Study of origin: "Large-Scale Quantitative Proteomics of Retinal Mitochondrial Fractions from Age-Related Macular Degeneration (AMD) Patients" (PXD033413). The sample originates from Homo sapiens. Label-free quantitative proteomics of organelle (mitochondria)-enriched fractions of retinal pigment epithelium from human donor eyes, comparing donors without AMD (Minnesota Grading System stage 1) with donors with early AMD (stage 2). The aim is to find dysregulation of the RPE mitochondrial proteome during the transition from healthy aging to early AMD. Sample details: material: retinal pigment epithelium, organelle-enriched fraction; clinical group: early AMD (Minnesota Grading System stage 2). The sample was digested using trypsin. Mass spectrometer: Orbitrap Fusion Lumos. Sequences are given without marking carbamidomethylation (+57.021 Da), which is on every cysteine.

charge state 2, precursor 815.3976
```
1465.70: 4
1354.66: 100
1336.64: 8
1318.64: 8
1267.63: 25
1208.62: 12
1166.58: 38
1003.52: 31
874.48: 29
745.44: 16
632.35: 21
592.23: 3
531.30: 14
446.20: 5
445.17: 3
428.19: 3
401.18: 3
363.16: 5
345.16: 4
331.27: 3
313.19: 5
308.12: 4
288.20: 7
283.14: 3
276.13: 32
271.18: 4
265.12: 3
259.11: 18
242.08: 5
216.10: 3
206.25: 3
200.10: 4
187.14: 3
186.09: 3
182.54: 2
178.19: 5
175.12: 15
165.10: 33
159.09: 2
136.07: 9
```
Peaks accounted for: y1 +R = 175.12 | y2 +L = 288.20 | y4 +GW = 531.30 | y5 +T = 632.35 | y6 +L = 745.44 | y7 +E = 874.48 | y8 +E = 1003.52 | y9 +Y = 1166.58 | y10 +T = 1267.63 | y11 +S = 1354.66 | b2 +FQ = 276.13 | b3 +S = 363.16 | y2-NH3 = 271.18 | y11-H2O = 1336.64 | y12-NH3 = 1465.70 | b2-NH3 = 259.11 | b3-H2O = 345.16 | b4-H2O = 446.20 | QS internal = 216.10 | TY internal = 265.12 | Y immonium = 136.07 | W immonium = 159.09
Leading candidate: FQSTYEELTGWLR, probability 0.99
Modified residues: none; Molecular formula: C75H108N18O23; Calculated mass: 1628.7835 Da; Precursor mass error: -1.7 ppm; Share of listed intensity explained: 79%; Bonds covered: 10 of 12; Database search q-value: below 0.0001; Protein match: Microtubule-actin cross-linking factor 1, isoforms 6/7 (MACF1, O94854); Residues: 1694-1706; Observed mass: 1628.781 Da; Residues whose order the peaks leave open: F1-Q2, G10-W11